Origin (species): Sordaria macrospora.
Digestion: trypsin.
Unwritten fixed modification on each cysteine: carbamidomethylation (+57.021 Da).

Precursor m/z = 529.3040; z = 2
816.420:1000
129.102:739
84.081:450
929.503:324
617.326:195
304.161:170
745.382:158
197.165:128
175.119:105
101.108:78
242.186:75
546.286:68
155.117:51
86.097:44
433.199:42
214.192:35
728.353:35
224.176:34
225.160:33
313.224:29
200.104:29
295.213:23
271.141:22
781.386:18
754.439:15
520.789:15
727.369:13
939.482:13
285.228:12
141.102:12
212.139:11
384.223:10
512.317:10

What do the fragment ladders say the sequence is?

The precursor is at m/z 529.3040, its charge is 2+, and its neutral mass is 1056.593 Da.

y series, read from the C-terminus, starting from water plus a proton (19.018):
y1 175.119: +156.101 = R
y2 304.161: +129.042 = E
y3 433.199: +129.038 = E
y4 546.286: +113.087 = L/I
y5 617.326: +71.040 = A
y6 745.382: +128.056 = Q
y7 816.420: +71.038 = A
y8 929.503: +113.083 = L/I
Gap between the last y ion and the whole peptide (MH+): 128.10 = K

For the b series, read from the N-terminus and start from a proton (1.007):
b2 242.186: +241.179 = possibly K + L/I
b3 313.224: +71.038 = A
b5 512.317: +199.093 = possibly A + Q
b7 754.439: +242.122 = possibly E + L/I, or K + N
Interval from the last b ion to the full peptide (MH+ less H2O): 285.15 = possibly E + R, or V + W

KIAQALEER matches; calculated mass 1056.593 Da. The masses do not tell L from I, so that choice is not read from the ladders.

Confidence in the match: very high, 99%
What each peak is:
- immonium K-NH3, 84.081
- immonium L/I, 86.097
- a1, 101.108
- y1, 175.119
- int. AQ, 200.104
- b4-H2O²⁺, 212.139
- a2, 214.192
- b2-H2O, 224.176
- b2-NH3, 225.160
- b2, 242.186
- int. AQA, 271.141
- a3, 285.228
- b3-H2O, 295.213
- y2, 304.161
- b3, 313.224
- int. IAQA, 384.223
- y3, 433.199
- b5, 512.317
- parent-NH3²⁺, 520.789
- y4, 546.286
- y5, 617.326
- y6-H2O, 727.369
- y6-NH3, 728.353
- y6, 745.382
- b7, 754.439
- y7, 816.420
- y8, 929.503